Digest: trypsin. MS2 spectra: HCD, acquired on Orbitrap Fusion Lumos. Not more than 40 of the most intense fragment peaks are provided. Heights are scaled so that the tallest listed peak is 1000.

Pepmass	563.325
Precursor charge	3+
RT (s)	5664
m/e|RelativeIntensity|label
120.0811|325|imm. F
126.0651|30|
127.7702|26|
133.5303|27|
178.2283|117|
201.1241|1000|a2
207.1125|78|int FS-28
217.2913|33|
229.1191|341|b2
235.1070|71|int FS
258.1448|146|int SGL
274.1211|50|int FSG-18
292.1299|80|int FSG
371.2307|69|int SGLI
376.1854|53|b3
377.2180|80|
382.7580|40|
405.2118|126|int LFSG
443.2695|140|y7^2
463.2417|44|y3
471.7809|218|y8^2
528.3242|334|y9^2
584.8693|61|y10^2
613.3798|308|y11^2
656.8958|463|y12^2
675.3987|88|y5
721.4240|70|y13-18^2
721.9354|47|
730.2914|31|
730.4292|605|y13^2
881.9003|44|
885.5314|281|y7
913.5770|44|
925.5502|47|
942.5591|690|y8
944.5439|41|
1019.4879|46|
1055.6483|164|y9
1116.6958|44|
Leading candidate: DLFSGLIGPLIVC[+57.0215]RK (99%)
Modified residues: carbamidomethylation on C13 | Molecular formula: C77H130N20O20S | Calculated mass: 1686.9491 Da | Share of listed intensity explained: 89% | Cleavages seen: 9 of 14 | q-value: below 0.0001 | Stretches of unproven order: D1-L2, P9-L10, I11-V12, C13-K15